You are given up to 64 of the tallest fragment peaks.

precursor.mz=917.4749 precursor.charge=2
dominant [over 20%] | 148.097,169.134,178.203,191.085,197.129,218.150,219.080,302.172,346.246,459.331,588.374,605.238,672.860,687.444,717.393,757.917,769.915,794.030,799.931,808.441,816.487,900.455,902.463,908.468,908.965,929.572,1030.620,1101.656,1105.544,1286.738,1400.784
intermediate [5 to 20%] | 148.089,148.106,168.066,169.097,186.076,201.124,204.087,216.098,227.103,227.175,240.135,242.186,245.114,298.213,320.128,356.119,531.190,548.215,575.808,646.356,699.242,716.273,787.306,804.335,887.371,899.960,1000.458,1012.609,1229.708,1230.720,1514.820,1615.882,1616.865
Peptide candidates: {"SMTNNGQATIEVELKKA": "50%", "SMTNNGQATLEVELKKA": "50%"}
These differ only by I and L, which have the same mass.
Ions assigned (best match): 191.085 -> a2+; 201.124 -> y2-NH3+; 216.098 -> int(TN); 218.150 -> y2+; 219.080 -> b2+; 242.186 -> int(LK); 320.128 -> b3+; 346.246 -> y3+; 459.331 -> y4+; 531.190 -> b5-NH3+; 548.215 -> b5+; 588.374 -> y5+; 605.238 -> b6+; 687.444 -> y6+; 716.273 -> b7-NH3+; 757.917 -> y14++; 787.306 -> b8-NH3+; 799.931 -> y15-NH3++; 804.335 -> b8+; 808.441 -> y15++; 816.487 -> y7+; 887.371 -> b9-H2O+; 908.468 -> parent-H2O++; 908.965 -> parent-NH3++; 929.572 -> y8+; 1000.458 -> b10-H2O+; 1012.609 -> y9-H2O+; 1030.620 -> y9+; 1101.656 -> y10+; 1229.708 -> y11+; 1230.720 -> y11+ M+1; 1286.738 -> y12+; 1400.784 -> y13+; 1514.820 -> y14+; 1615.882 -> y15+

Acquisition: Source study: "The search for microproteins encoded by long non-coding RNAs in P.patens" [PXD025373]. Source organism: Physcomitrium patens. No protease was used to prepare these peptides. Setup: Q Exactive HF, HCD.